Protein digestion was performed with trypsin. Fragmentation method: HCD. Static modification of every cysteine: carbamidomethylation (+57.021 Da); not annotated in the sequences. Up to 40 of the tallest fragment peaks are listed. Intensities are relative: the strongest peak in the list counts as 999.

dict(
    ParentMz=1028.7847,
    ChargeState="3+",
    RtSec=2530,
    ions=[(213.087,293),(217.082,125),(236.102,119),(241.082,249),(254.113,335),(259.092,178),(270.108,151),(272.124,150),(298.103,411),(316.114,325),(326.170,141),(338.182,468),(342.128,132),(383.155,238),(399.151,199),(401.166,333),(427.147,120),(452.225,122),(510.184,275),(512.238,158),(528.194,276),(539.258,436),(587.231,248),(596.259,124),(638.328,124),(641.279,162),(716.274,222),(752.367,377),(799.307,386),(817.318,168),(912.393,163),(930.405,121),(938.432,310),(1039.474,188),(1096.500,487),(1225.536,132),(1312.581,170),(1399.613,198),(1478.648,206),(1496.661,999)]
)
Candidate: EGEETLPSSEGEETLPSSEGTGENVSNYR 99%
Elemental formula: C125H194N34O57; Monoisotopic mass: 3083.3327 Da; Precursor mass error: -0.1 ppm; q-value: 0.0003; Measured neutral mass: 3083.332 Da
Assignments:
m/z 1496.661: y14
m/z 1096.500: y10
m/z 338.182: y2
m/z 539.258: y4
m/z 298.103: b3-H2O
m/z 752.367: y6
m/z 254.113: int. PSS-H2O
m/z 401.166: int. PSSE
m/z 316.114: b3
m/z 938.432: y8
m/z 528.194: b5-H2O
m/z 241.082: int. EE-H2O
m/z 587.231: int. PSSEGE
m/z 1478.648: y14-H2O
m/z 1399.613: y13
m/z 1039.474: y9
m/z 259.092: int. EE
m/z 1312.581: y12
m/z 912.393: b9-H2O
m/z 641.279: b6-H2O
m/z 272.124: int. PSS
m/z 1225.536: y11
m/z 217.082: int. SE
m/z 638.328: y5
m/z 452.225: y3
m/z 930.405: b9
m/z 427.147: b4-H2O